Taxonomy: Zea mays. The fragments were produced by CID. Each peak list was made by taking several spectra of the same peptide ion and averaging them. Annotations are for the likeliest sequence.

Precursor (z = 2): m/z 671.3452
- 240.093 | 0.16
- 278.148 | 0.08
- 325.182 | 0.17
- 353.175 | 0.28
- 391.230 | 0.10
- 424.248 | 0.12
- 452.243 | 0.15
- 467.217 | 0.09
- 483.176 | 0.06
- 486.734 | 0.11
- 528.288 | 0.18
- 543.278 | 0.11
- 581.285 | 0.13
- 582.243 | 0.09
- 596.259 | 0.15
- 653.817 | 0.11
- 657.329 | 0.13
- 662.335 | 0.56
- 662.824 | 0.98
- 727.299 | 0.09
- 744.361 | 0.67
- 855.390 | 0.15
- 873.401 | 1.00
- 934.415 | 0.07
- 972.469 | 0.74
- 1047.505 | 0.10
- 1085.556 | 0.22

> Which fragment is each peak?
m/z 240.09: b_2-NH3
m/z 278.15: y_2
m/z 353.18: b_3-NH3
m/z 391.23: y_3
m/z 452.24: b_4-NH3
m/z 467.22: b_8-H2O 2+
m/z 483.18: internal-ESEH
m/z 486.73: y_8 2+
m/z 528.29: y_4
m/z 543.28: y_9 2+
m/z 581.29: b_5-NH3
m/z 657.33: y_5
m/z 662.34: precursor-H2O 2+
m/z 662.82: precursor-NH3 2+
m/z 744.36: y_6
m/z 855.39: y_7-H2O
m/z 873.40: y_7
m/z 934.42: b_8-NH3
m/z 972.47: y_8
m/z 1047.51: b_9-NH3
m/z 1085.56: y_9

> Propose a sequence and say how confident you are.
QQIVESEHLMK [very high]

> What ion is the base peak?
The ion at m/z 873.401 is y_7, corresponding to the last 7 residues (ESEHLMK), charge 1+.

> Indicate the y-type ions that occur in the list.
y2, y3, y4, y5, y6, y7, y8 and y9.

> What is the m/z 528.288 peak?
For m/z 528.288, the assignment is y_4: the last 4 residues (HLMK), charge 1+.